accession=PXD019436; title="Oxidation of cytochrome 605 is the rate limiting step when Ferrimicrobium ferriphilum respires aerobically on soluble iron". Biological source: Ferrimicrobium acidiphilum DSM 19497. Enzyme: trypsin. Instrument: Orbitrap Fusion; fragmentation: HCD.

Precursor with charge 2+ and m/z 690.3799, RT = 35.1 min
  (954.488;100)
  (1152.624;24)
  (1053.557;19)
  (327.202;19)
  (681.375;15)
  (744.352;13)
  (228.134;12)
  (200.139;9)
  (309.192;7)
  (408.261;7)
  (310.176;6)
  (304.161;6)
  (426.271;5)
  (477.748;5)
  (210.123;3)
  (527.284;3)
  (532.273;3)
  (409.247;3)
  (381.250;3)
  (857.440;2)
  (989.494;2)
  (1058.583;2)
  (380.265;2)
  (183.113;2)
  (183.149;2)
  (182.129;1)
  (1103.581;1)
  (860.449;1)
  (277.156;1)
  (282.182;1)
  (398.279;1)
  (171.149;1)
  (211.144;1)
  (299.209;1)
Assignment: QVVVPLPDLDER 0.99
Modified residues: none | Elemental formula: C61H102N16O20 | Explained intensity: 95% | Backbone bonds with an ion: 7 of 11 | Source protein: ATP-dependent zinc metalloprotease FtsH (ftsH1, A0A0D8FZ00) | Protein positions: 360-371
Fragment ions:
int(PL-CO) 183.15
a2+ 200.14
b2-H2O+ 210.12
int(PL) 211.14
b2+ 228.13
a3+ 299.21
y2+ 304.16
b3-H2O+ 309.19
b3-NH3+ 310.18
b3+ 327.20
a4+ 398.28
b4-H2O+ 408.26
b4-NH3+ 409.25
b4+ 426.27
y8++ 477.75
y9++ 527.28
y4+ 532.27
p-H2O++ 681.38
y6+ 744.35
y7+ 857.44
y8+ 954.49
y9+ 1053.56
b10-H2O+ 1058.58
y10+ 1152.62